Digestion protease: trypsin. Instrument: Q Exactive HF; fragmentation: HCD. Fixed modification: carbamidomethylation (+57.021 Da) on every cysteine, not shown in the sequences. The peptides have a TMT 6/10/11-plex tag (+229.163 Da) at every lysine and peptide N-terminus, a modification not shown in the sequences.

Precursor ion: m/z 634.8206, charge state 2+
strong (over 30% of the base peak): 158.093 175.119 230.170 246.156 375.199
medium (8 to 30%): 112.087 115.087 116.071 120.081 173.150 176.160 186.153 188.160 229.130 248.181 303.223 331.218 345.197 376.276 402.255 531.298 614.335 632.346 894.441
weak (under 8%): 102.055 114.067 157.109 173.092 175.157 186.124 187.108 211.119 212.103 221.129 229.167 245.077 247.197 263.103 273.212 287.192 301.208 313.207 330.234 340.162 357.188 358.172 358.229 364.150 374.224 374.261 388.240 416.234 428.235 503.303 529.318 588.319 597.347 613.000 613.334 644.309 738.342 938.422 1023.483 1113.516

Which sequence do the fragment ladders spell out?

The uncharged mass of the precursor at m/z 634.8206 (2+) is 1267.627 Da.

y ladder from the C-terminus, baseline water + proton = 19.018:
y1 175.119: +156.101 = R
y2 246.156: +71.037 = A
y3 375.199: +129.043 = E
y? 738.342: +363.143 = a stretch that the mass alone does not identify
y? 938.422: +200.080 = a gap that fits A + E (order open)
The whole peptide (MH+) lies 330.21 above the last y ion, matching T with the terminal +229.16

Take a proton (1.007) as the start and read the b series from the N-terminus:
b1 331.218: +330.211 = T with the terminal +229.16
b2 402.255: +71.037 = A
b3 531.298: +129.043 = E
b4 632.346: +101.048 = T
b6 894.441: +262.095 = a gap that fits D + F, or M + M (order open)
b7 1023.483: +129.042 = E
End of the b ladder to MH+ - H2O: 227.14 = a gap that fits A + R, or L/I + N, or Q + V (order open)

What the steps support is TAET[262.095]EAR; they leave the rest open.

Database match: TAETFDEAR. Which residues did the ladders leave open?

FD accounts for the 262.095 gap (calc. 262.095).
Peptide mass: 1267.625 Da (calculated).

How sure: 0.99
Peak labels: {"175.119": "y1+", "246.156": "y2+", "375.199": "y3+", "738.342": "y6+", "938.422": "y8+", "331.218": "b1+", "402.255": "b2+", "531.298": "b3+", "632.346": "b4+", "894.441": "b6+", "1023.483": "b7+", "157.109": "y1-H2O+", "158.093": "y1-NH3+", "229.130": "y2-NH3+", "357.188": "y3-H2O+", "358.172": "y3-NH3+", "614.335": "b4-H2O+", "303.223": "a1+", "374.261": "a2+", "503.303": "a3+", "245.077": "DE internal", "263.103": "FD internal", "364.150": "TFD internal", "102.055": "imm(E)", "112.087": "imm(R-NH3)", "120.081": "imm(F)", "230.170": "whole tag"}